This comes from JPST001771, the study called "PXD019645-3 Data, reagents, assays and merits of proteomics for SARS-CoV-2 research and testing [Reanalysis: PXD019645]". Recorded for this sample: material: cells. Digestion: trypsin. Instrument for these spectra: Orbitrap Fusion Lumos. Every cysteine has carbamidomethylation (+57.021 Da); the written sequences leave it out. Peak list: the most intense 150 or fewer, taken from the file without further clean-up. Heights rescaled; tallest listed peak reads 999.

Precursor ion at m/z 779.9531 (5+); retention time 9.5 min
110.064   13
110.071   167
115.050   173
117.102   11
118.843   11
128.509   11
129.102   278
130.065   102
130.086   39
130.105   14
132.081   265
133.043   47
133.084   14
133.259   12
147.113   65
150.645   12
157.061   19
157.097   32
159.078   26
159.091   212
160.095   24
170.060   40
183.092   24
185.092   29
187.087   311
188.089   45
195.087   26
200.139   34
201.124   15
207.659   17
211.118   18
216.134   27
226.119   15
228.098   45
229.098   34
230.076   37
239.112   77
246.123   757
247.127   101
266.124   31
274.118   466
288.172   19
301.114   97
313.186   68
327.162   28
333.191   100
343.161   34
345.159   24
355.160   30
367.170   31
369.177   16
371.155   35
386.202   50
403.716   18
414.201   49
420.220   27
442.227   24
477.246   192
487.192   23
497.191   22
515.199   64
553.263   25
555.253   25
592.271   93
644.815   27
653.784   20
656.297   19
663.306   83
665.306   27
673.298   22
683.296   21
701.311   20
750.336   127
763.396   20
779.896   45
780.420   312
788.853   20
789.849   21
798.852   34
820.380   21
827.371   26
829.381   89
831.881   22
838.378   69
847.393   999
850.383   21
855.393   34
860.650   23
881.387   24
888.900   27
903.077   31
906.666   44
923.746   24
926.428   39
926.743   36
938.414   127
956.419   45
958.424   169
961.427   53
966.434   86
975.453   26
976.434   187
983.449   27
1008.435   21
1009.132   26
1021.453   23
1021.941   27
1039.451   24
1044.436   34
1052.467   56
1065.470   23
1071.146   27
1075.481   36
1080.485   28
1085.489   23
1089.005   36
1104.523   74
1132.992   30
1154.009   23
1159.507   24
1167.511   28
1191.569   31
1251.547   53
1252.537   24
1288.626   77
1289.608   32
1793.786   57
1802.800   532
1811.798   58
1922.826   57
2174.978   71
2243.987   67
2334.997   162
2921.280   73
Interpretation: SWADNLWTHQNSSSLQTHPEGACPSKEPSADGSWK - 90%
Modified residues: only the fixed ones; Mass error: -0.0 ppm; Share of listed intensity explained: 62%; Bond coverage: 16 of 34; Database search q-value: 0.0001; Observed mass: 3894.729 Da; Residues the ladder does not order: S1-W2, D4-H18, P19-E20, G21-C23
Matched peaks:
* 847.393 = y8
* 246.123 = a2
* 1802.800 = y17
* 274.118 = b2
* 129.102 = y1-H2O
* 159.091 = immonium W
* 477.246 = y4
* 976.434 = y9
* 958.424 = y9-H2O
* 110.071 = immonium H
* 750.336 = y7
* 247.127 = a2 M+1
* 333.191 = y2
* 301.114 = internal ADN
* 592.271 = y5
* 829.381 = y8-H2O
* 663.306 = y6
* 239.112 = internal TH
* 1288.626 = y12
* 1104.523 = y10
* 313.186 = internal PSK
* 147.113 = y1
* 1811.798 = y33++
* 1922.826 = y18-NH3
* 961.427 = y18-H2O++
* 414.201 = internal ADNL
* 133.043 = immonium C(cam)
* 956.419 = b8-H2O
* 130.086 = y1-NH3
* 230.076 = internal DN
* 371.155 = internal PSAD
* 343.161 = internal DNL
* 798.852 = b14-H2O++
* 157.097 = internal PS-CO
* 1191.569 = y11
* 266.124 = internal HQ
* 367.170 = internal THQ
* 355.160 = internal PEGA
* 185.092 = internal PS
* 420.220 = y3
* 216.134 = internal SK
* 644.815 = y12++
* 159.078 = internal SA
* 160.095 = immonium W M+1
* 1159.507 = b32+++
* 442.227 = internal PSKE
* 345.159 = b3
* 487.192 = internal WADN
* 788.853 = y15++
* 211.118 = internal TH-CO
* 201.124 = internal SL
* 130.105 = y1-H2O M+1